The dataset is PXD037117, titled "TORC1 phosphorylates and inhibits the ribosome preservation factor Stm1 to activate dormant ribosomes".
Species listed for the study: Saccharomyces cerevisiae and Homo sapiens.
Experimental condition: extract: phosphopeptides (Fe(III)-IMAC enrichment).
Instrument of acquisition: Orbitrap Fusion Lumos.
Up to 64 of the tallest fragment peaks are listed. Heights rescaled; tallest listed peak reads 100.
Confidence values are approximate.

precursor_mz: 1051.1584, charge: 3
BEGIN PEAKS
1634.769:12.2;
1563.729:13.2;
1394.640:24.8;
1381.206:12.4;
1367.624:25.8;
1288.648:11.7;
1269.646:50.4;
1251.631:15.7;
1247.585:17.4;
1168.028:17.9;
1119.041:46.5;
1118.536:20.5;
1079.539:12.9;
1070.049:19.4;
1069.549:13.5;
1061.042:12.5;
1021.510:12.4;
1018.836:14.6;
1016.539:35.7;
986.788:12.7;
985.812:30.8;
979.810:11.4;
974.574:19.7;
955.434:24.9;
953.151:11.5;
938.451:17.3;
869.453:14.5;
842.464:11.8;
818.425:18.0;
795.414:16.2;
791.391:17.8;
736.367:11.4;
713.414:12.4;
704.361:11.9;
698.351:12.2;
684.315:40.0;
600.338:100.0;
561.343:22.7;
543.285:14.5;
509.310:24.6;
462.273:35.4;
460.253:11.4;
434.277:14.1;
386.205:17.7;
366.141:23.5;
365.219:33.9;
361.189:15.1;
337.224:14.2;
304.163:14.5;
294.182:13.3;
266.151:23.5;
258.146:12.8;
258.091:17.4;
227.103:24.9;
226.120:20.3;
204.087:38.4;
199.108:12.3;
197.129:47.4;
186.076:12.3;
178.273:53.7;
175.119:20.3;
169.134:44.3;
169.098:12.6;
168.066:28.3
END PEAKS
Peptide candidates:
* VPPAPVPC[Carbamidomethyl]PPPS[Phospho]PGPSAVPSS[Phospho]PKSVATEER	high, 90%
* VPPAPVPC[Carbamidomethyl]PPPS[Phospho]PGPSAVPS[Phospho]SPKSVATEER	very low, 5%
The doubt is over which residue is modified.
Mods: carbamidomethylation on C8, phosphorylation on S12 and phosphorylation on S21
Molecular formula: C132H213N35O48P2S
Neutral mass: 3150.453 Da
Peak annotations, taking the likeliest candidate:
BEGIN PEAKS
1634.769:12.2 ?;
1563.729:13.2 ?;
1394.640:24.8 ?;
1381.206:12.4 ?;
1367.624:25.8 y12;
1288.648:11.7 ?;
1269.646:50.4 y12-H3PO4;
1251.631:15.7 ?;
1247.585:17.4 ?;
1168.028:17.9 ?;
1119.041:46.5 y22-H3PO4++ M+1;
1118.536:20.5 y22-H3PO4++;
1079.539:12.9 ?;
1070.049:19.4 ?;
1069.549:13.5 ?;
1061.042:12.5 ?;
1021.510:12.4 ?;
1018.836:14.6 ?;
1016.539:35.7 y9;
986.788:12.7 ?;
985.812:30.8 ?;
979.810:11.4 ?;
974.574:19.7 ?;
955.434:24.9 ?;
953.151:11.5 ?;
938.451:17.3 y18++;
869.453:14.5 ?;
842.464:11.8 ?;
818.425:18.0 b8;
795.414:16.2 ?;
791.391:17.8 y7;
736.367:11.4 ?;
713.414:12.4 ?;
704.361:11.9 y6;
698.351:12.2 ?;
684.315:40.0 y12++;
600.338:100.0 ?;
561.343:22.7 b6;
543.285:14.5 y10-H3PO4++;
509.310:24.6 ?;
462.273:35.4 b5;
460.253:11.4 ?;
434.277:14.1 a5;
386.205:17.7 ?;
366.141:23.5 ?;
365.219:33.9 b4;
361.189:15.1 ?;
337.224:14.2 a4;
304.163:14.5 y2;
294.182:13.3 b3;
266.151:23.5 internal PPA;
258.146:12.8 internal SAV;
258.091:17.4 internal PC[Carbamidomethyl];
227.103:24.9 ?;
226.120:20.3 ?;
204.087:38.4 ?;
199.108:12.3 ?;
197.129:47.4 b2;
186.076:12.3 ?;
178.273:53.7 ?;
175.119:20.3 y1;
169.134:44.3 a2;
169.098:12.6 internal PA;
168.066:28.3 ?
END PEAKS